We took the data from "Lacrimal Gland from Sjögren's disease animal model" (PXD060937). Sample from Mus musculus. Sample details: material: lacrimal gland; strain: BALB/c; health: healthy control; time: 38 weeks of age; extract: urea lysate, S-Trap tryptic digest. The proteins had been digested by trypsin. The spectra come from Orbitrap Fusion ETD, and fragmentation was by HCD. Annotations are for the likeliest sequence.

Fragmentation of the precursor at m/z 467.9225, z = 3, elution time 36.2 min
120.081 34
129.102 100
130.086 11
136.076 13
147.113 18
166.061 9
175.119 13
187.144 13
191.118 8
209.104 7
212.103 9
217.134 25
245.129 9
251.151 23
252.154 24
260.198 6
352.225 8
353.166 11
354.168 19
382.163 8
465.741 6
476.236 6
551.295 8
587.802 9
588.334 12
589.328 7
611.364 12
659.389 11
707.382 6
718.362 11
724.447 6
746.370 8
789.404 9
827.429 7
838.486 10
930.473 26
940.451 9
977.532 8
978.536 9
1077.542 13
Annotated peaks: 147.113 is y1+ +K, 260.198 is y2+ +I, 588.334 is y5+ +AEQ, 930.473 is y9+, 465.741 is y9++, 1077.542 is y10+ +F, 587.802 is y11++ +P, 129.102 is y1-H2O+, 130.086 is y1-NH3+, 212.103 is internal T[Dehydrated]GA, 120.081 is imm F
Match: VKPFMT[Dehydrated]GAAEQIK, probable
Chemical formula: C64H104N16O17S; Calculated monoisotopic mass: 1400.7486 Da; Error: -2.1 ppm; Matched intensity: 43%; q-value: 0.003; Protein match: Translationally-controlled tumor protein (Tpt1, P63028); Residues: 111-123; Species: Mus musculus; Residues the ladder does not order: V1-K2, M5-A8, A9-Q11